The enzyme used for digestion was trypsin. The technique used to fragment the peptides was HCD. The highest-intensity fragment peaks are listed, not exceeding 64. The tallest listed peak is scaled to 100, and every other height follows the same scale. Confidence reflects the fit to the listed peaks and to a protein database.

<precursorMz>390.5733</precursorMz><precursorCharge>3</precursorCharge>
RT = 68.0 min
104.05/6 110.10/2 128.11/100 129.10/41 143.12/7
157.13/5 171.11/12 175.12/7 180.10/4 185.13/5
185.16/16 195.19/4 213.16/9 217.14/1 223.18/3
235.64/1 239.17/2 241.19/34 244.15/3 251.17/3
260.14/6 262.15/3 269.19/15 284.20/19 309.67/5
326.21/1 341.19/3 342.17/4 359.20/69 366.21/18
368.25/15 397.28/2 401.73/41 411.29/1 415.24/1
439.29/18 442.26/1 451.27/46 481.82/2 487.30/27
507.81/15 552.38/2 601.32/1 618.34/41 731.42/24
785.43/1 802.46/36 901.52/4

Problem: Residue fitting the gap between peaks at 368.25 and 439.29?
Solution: The spacing comes out at 71.04. That corresponds to alanine (A), residue mass 71.04.

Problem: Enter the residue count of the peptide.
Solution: The peptide has 10 residues.

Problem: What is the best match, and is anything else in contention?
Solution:
1. [Acetyl]-LIVALMKPSR (prob. 0.99)

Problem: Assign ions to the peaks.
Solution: 128.11: a1, 359.20: y3, 451.27: y8++, 401.73: y7++, 618.34: y5, 802.46: y7, 241.19: a2, 487.30: y4, 731.42: y6, 284.20: internal IVA, 439.29: b4, 366.21: y6++, 185.16: internal IV-CO, 269.19: b2, 507.81: y9++, 368.25: b3, 171.11: internal VA, 213.16: internal IV, 143.12: internal VA-CO, 175.12: y1, 104.05: imm M, 260.14: internal MK, 185.13: internal AL, 309.67: y5++, 157.13: internal AL-CO, 180.10: y3++, 901.52: y8, 342.17: y3-NH3, 244.15: y4++, 251.17: b2-H2O, 262.15: y2, 341.19: y3-H2O, 552.38: b5, 397.28: internal IVAL, 785.43: y7-NH3, 415.24: internal VALM, 442.26: y8-H2O++, 235.64: y4-NH3++, 411.29: a4

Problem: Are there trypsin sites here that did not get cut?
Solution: It has none.

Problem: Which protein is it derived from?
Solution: Annexin A5 (ANXA5, P08758), residues 80 to 89.

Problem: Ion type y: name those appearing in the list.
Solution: y1, y2, y3, y4, y5, y6, y7, y8 and y9.